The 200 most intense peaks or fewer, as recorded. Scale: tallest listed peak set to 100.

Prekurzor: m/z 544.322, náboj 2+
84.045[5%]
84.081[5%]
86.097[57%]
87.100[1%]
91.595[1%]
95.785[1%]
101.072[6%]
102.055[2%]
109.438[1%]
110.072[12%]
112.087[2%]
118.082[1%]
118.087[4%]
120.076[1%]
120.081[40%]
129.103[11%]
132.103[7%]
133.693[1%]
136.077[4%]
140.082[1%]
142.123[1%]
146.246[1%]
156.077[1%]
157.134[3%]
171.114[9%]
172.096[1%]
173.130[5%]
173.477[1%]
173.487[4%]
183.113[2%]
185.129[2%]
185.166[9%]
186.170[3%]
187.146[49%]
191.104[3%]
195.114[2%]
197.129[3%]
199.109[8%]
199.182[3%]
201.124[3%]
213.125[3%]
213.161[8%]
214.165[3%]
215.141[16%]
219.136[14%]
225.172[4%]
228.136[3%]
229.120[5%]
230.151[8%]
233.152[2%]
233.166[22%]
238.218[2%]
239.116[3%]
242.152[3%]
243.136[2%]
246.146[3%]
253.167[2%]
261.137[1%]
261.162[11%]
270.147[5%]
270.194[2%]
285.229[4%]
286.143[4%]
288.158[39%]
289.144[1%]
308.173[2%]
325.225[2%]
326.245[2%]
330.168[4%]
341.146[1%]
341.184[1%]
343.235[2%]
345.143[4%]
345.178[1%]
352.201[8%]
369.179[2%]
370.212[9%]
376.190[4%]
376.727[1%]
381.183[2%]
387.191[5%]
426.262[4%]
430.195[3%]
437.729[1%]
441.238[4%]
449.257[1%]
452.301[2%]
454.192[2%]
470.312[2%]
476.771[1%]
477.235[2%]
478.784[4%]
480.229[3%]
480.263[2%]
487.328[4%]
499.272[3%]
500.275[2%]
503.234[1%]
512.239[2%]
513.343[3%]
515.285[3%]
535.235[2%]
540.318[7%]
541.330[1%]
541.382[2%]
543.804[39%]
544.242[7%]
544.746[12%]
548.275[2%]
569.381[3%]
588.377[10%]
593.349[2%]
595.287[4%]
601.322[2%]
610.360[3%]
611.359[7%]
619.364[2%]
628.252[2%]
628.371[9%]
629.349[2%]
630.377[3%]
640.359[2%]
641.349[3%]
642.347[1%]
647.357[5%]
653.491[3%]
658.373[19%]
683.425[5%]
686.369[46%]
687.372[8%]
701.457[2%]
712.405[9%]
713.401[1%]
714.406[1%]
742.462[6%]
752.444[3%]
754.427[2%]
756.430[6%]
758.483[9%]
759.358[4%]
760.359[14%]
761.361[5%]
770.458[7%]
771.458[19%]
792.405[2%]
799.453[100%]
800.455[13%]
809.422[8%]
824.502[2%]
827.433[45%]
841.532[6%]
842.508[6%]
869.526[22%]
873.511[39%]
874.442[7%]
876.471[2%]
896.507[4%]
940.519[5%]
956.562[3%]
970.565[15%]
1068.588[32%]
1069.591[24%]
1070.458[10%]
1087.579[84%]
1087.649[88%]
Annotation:
m/z 118.087: y1
m/z 246.146: y2
m/z 487.328: y4
m/z 588.377: y5
m/z 701.457: y6
m/z 758.483: y7
m/z 873.511: y8
m/z 215.141: b2
m/z 330.168: b3
m/z 387.191: b4
m/z 601.322: b6
m/z 842.508: b8
m/z 970.565: b9
m/z 228.136: y2-H2O
m/z 229.120: y2-NH3
m/z 197.129: b2-H2O
m/z 369.179: b4-H2O
m/z 824.502: b8-H2O
m/z 187.146: a2
m/z 1087.649: prec
m/z 286.143: internal LDG
m/z 325.225: internal LTK-H2O
m/z 343.235: internal LTK
m/z 84.045: imm Q-NH3
m/z 84.081: imm K-NH3
m/z 86.097: imm L/I
m/z 101.072: imm Q
m/z 87.100: imm L/I isotope
First choice: TLDGLTKIQV, very strong
Mods: none
Calculated monoisotopic mass: 1086.6285 Da
Matched intensity: 26%
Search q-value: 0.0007

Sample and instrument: The sample was sourced from Homo sapiens. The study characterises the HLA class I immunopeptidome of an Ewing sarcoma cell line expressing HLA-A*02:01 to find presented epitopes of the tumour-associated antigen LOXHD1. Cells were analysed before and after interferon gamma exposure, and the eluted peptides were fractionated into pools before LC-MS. The peptides were analyzed without enzymatic digestion. MS used: Orbitrap Fusion.